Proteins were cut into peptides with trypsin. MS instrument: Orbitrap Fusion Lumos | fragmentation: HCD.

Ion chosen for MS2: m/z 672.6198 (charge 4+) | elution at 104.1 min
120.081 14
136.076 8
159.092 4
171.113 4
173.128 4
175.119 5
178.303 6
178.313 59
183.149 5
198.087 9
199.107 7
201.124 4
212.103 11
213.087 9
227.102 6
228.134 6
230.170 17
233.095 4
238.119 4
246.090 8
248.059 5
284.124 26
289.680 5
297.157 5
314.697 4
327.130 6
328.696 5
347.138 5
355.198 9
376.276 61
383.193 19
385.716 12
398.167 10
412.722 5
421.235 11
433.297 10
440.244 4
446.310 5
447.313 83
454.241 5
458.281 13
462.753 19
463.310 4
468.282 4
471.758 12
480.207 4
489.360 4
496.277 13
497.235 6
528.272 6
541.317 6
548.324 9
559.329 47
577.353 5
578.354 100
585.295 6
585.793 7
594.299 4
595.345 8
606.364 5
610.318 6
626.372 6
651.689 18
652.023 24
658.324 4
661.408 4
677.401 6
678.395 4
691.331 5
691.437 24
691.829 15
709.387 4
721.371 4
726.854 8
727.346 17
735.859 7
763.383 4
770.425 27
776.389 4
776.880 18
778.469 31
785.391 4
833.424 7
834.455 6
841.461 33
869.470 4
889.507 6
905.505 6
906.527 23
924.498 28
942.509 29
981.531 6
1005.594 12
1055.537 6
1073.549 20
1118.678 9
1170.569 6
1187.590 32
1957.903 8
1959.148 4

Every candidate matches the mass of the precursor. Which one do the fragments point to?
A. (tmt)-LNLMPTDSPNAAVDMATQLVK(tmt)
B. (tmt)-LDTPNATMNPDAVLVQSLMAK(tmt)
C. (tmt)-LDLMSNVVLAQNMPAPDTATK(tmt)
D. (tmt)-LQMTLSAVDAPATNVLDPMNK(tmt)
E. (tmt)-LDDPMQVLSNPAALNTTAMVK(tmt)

(B)
Per candidate, the matched b and y ions number 1 for A, 16 for B, 2 for C, 2 for D and 3 for E.

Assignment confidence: 99%
Ion assignments: 376.28 -> y1 | 447.31 -> y2 | 578.35 -> y3 | 289.68 -> y3++ | 691.44 -> y4 | 778.47 -> y5 | 906.53 -> y6 | 1005.59 -> y7 | 1118.68 -> y8 | 458.28 -> b2 | 559.33 -> b3 | 770.43 -> b5 | 841.46 -> b6 | 942.51 -> b7 | 1073.55 -> b8 | 1187.59 -> b9 | 889.51 -> y6-NH3 | 541.32 -> b3-H2O | 924.50 -> b7-H2O | 1055.54 -> b8-H2O | 1170.57 -> b9-NH3 | 171.11 -> AV internal | 173.13 -> SL-CO internal | 199.11 -> TP internal | 201.12 -> SL internal | 212.10 -> PN internal | 213.09 -> PD internal | 228.13 -> VQ internal | 233.10 -> TM internal | 246.09 -> MN internal | 284.12 -> PDA internal | 327.13 -> NPD internal | 347.14 -> TMN internal | 383.19 -> PDAV internal | 398.17 -> NPDA internal | 496.28 -> PDAVL internal | 595.35 -> PDAVLV internal | 230.17 -> whole tag